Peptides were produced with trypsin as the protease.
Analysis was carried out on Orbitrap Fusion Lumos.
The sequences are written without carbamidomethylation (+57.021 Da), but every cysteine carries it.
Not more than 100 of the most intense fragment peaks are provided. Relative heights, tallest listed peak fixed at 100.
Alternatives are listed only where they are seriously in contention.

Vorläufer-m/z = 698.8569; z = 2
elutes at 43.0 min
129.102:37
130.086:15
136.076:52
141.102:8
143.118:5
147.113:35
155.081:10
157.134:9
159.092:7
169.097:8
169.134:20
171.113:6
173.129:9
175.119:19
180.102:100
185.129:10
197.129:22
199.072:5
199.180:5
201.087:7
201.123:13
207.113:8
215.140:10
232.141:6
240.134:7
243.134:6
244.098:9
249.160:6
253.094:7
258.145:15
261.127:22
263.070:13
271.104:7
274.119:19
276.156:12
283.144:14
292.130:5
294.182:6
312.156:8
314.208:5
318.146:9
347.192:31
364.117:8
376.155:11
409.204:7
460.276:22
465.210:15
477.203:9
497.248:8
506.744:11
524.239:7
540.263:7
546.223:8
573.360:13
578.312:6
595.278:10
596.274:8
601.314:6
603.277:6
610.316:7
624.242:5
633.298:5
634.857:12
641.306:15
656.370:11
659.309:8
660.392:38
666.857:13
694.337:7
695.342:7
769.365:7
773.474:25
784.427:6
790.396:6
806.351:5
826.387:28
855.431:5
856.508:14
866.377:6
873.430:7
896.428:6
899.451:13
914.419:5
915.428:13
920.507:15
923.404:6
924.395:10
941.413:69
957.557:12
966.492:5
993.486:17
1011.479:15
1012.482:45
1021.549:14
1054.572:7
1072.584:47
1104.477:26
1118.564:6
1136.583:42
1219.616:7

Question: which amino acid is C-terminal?
K (lysine).

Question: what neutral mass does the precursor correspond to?
By the relation M = (m/z − 1.00728) × 2, M is 1395.699 Da.

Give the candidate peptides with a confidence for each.
LM(+15.99)DTM(+15.99)ISLLAEK
ID confidence: 99%

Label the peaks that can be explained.
- 1072.584: y10-CH4SO
- 1136.583: y10
- 660.392: y6
- 129.102: y1-H2O
- 147.113: y1
- 347.192: y3
- 773.474: y7
- 460.276: y4
- 197.129: b2-CH4SO
- 261.127: b2
- 258.145: y2-H2O
- 920.507: y8
- 130.086: y1-NH3
- 856.508: y8-CH4SO
- 1021.549: y9
- 666.857: prec-CH4SO 2+
- 573.360: y5
- 957.557: y9-CH4SO
- 276.156: y2
- 376.155: b3
- 477.203: b4
- 312.156: b3-CH4SO
- 364.117: M(+15.99)DT internal
- 1219.616: y11-CH4SO
- 1118.564: y10-H2O
- 624.242: b5
- 806.351: b7-H2O
- 314.208: ISL internal